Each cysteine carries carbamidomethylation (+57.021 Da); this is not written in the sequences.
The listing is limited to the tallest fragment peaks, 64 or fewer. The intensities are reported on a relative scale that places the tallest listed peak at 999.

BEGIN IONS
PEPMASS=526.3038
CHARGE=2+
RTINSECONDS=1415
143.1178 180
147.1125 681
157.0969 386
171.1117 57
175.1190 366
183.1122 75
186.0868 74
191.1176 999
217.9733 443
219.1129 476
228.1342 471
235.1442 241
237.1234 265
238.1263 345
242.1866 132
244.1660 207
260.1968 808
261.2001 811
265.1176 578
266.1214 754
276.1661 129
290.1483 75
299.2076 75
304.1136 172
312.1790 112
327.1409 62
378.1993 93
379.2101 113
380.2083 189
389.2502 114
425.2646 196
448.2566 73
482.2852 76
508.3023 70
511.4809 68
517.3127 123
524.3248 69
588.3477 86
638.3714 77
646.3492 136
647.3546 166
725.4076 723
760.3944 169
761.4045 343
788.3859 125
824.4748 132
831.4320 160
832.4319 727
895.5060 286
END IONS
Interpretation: GVAVSNVIHR
Match confidence: near certain
PTMs: none | Chemical formula: C45H78N16O13 | Monoisotopic mass: 1050.5934 Da | Precursor error: -0.4 ppm | Explained intensity: 22% | Cleavages seen: 8 of 9 | Protein match: Serpin B5 (SERPINB5, A0A3Q1NF64) | Residues: 356-365 | Species: Bos taurus | Neutral mass: 1050.593 Da | Order not shown by the fragments: G1-V2
Marked peaks:
- 157.10: b2
- 175.12: y1
- 228.13: b3
- 312.18: y2
- 425.26: y3
- 448.26: y8++
- 524.32: y4
- 638.37: y5
- 725.41: y6
- 824.47: y7
- 895.51: y8
Probably co-isolated: AFANEQLTR [z=2] - b2 219.11, y2 276.17, b3 290.15, y3 389.25, y4 517.31, y5 646.35, y6 760.39, y7 831.43

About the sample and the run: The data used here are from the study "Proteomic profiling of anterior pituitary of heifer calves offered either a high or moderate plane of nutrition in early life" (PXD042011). Sample species: Bos taurus. The sample: material: anterior pituitary; treatment: high plane of nutrition; time: 21 weeks of age. Digested with trypsin. Instrument used: Q Exactive HF. Fragmentation used: HCD.